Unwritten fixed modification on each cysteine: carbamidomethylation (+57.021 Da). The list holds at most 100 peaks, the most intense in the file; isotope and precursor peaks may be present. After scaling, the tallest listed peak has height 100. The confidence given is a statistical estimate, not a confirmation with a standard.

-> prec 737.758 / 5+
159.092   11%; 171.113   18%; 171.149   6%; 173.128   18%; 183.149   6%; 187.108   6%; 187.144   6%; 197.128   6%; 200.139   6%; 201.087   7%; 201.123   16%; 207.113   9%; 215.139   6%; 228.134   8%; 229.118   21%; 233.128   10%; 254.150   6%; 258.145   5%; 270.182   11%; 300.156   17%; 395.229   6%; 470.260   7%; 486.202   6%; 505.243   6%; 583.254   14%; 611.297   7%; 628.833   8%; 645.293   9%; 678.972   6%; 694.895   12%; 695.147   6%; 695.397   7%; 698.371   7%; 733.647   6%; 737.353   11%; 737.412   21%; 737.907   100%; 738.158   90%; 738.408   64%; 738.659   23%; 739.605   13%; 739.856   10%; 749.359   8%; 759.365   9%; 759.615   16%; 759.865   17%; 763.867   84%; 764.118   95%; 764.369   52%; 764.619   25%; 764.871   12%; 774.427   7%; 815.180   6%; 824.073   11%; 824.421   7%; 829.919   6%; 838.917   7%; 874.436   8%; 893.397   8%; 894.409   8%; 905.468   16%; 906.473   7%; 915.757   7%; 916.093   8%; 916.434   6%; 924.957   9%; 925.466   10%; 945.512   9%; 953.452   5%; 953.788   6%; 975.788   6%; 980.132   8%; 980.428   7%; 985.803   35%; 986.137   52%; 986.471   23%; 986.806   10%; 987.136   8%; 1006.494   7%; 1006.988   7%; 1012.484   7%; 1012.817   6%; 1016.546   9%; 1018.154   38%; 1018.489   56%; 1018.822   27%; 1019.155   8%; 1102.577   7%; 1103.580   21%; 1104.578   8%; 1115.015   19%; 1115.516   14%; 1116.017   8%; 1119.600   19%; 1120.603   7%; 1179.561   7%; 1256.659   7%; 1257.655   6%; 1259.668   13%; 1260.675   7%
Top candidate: GIVEAYPPLCDIKGCYTAQYEHTIMLRPTCK (0.99)
Mods: only the fixed ones | Chemical formula: C162H254N42O48S4 | Explained intensity: 35% | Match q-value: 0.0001 | Source protein: Methionine aminopeptidase 2 (und, O61540) | Position in protein: 409-439 | Measured neutral mass: 3683.754 Da | Residues the ladder does not order: G1-I2, E4-A5, C10-D11, I12-K13, G14-C15, Q19-E21, T23-I24, L26-R27, P28-K31
Peaks accounted for: 505.243 y4, 774.427 y6, 905.468 y7, 1119.600 y9, 1256.659 y10, 628.833 y10^2+, 838.917 y13^2+, 874.436 y14^2+, 924.957 y15^2+, 1006.494 y16^2+, 1115.015 y18^2+, 824.073 y20^3+, 915.757 y22^3+, 953.452 y23^3+, 985.803 y24^3+, 1018.154 y25^3+, 171.113 b2, 270.182 b3, 470.260 b5, 1102.577 y9-NH3, 300.156 internal VEA, 486.202 internal PLCD, 583.254 internal PPLCD, 906.473 y7 13C, 916.093 y22^3+ 13C, 916.434 y22^3+ 13C2, 925.466 y15^2+ 13C, 953.788 y23^3+ 13C, 986.137 y24^3+ 13C, 986.471 y24^3+ 13C2, 986.806 y24^3+ 13C3, 1006.988 y16^2+ 13C, 1018.489 y25^3+ 13C, 1018.822 y25^3+ 13C2, 1019.155 y25^3+ 13C3, 1115.516 y18^2+ 13C, 1116.017 y18^2+ 13C2, 1120.603 y9 13C, 1257.655 y10 13C

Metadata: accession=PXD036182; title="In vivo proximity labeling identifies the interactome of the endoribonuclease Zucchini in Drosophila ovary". Sample origin: Drosophila melanogaster. Enzyme used for proteolysis: trypsin. How were the spectra acquired? On Orbitrap Eclipse, using HCD.